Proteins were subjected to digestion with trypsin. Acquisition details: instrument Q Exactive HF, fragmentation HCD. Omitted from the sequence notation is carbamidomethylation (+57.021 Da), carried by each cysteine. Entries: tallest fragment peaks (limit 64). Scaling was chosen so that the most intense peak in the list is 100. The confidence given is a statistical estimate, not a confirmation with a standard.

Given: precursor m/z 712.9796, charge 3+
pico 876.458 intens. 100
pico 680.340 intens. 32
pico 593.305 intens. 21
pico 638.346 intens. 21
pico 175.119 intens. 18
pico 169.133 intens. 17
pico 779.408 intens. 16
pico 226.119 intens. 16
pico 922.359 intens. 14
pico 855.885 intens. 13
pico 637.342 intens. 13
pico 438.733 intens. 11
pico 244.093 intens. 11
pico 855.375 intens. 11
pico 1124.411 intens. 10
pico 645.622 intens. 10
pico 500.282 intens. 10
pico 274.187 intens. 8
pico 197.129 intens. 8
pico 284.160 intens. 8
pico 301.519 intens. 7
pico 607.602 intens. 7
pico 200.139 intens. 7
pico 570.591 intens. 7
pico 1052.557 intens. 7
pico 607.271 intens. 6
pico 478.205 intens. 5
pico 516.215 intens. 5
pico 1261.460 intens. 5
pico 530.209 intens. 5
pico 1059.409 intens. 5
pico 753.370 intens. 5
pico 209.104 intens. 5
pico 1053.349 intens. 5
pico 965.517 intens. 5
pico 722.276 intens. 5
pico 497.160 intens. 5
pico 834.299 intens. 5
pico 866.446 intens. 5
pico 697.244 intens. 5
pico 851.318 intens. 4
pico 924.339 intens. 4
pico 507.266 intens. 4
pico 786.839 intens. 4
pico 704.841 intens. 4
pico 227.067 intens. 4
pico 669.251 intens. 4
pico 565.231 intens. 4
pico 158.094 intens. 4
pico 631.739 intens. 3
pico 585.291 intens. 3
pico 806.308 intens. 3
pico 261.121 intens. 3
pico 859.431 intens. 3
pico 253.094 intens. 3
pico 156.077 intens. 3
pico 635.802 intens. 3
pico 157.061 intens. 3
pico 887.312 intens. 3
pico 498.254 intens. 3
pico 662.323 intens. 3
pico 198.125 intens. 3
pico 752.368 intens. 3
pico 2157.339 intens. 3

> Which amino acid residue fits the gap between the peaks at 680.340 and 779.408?
The two peaks differ by 99.068; this matches valine (V), residue mass 99.068.

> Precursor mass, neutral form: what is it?
Subtract 1.00728 from the m/z and multiply the result by 3: 2135.917 Da.

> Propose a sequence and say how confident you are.
SDPQHDEDEAHPVSPSFSR
ID confidence: 0.99
Other candidates: n/a

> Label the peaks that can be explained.
y1-NH3+ at 158.094 | internal PV-CO at 169.133 | y1+ at 175.119 | internal PV at 197.129 | internal PQ-CO at 198.125 | internal AH at 209.104 | internal PQ at 226.119 | internal HD at 253.094 | internal PVS at 284.160 | y8++ at 438.733 | internal DPQH at 478.205 | internal HDED at 497.160 | y9-H2O++ at 498.254 | y9++ at 507.266 | b5+ at 565.231 | y5+ at 593.305 | y17+++ at 645.622 | y6-H2O+ at 662.323 | y6+ at 680.340 | internal PQHDED at 722.276 | y7+ at 779.408 | y14++ at 786.839 | y15++ at 855.375 | y8-NH3+ at 859.431 | y8+ at 876.458 | b8+ at 924.339 | b10+ at 1124.411 | b11+ at 1261.460